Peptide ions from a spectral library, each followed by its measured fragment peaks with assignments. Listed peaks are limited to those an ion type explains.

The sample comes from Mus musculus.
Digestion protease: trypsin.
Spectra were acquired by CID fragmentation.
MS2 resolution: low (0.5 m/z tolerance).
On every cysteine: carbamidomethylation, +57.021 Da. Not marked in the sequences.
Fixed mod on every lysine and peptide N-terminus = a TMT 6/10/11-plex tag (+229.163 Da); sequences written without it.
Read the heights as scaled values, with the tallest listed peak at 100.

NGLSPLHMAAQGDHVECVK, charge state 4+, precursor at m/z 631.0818
  376.27,32% [y1]
  474.79,78% [b7(2+)]
  475.42,34% [y2]
  500.74,13% [y6(2+)]
  540.41,53% [b8(2+)]
  553.83,72% [b14(3+)]
  571.14,82% [y13(3+)]
  575.97,48% [b9(2+)]
  586.77,79% [b15(3+) or y8(2+)]
  601.32,17% [b4]
  611.28,21% [b10(2+)]
  683.31,35% [b17(3+)]
  686.12,37% [y10(2+)]
  722.08,100% [y11(2+)]
  761.29,21% [b13(2+)]
  764.25,44% [y4]
  765.44,22% [y4+i]
  787.51,100% [y12(2+)]
  811.34,46% [b6]
  812.28,24% [b6+i]
  863.55,10% [y5]
Match confidence: very strong

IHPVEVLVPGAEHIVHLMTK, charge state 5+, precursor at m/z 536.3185
  338.94,30% [b4(2+)]
  376.31,9% [y1]
  403.46,30% [b5(2+)]
  452.94,58% [b6(2+)]
  477.54,52% [y2]
  479.21,8% [y6(2+)]
  480.30,59% [b2]
  481.39,7% [b2+i]
  509.50,61% [b7(2+)]
  521.40,100% [y12(3+)]
  554.46,16% [y13(3+)]
  558.98,33% [b8(2+)]
  574.60,8% [b14(3+)]
  592.05,7% [y14(3+)]
  604.60,18% [y8(2+)]
  608.35,22% [y3]
  625.09,6% [y15(3+)]
  653.19,55% [b16(3+)]
  668.28,46% [y16(3+)]
  690.93,13% [b17(3+)]
  733.06,14% [y11(2+)]
  781.57,96% [y12(2+)]
Match confidence: very strong

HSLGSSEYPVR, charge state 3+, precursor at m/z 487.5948
  312.69,18% [b4(2+)]
  332.05,8% [y5(2+)]
  356.09,13% [b5(2+)]
  371.12,20% [y3]
  375.97,11% [y6(2+)]
  390.53,9% [b6-H2O(2+)]
  399.62,12% [b6(2+)]
  455.11,17% [b7-H2O(2+)]
  464.23,49% [b7(2+)]
  481.54,91% [prec-H2O(3+)]
  534.11,32% [y4]
  624.19,100% [b4]
  625.20,19% [b4+i]
  894.16,9% [y8]
Match confidence: very strong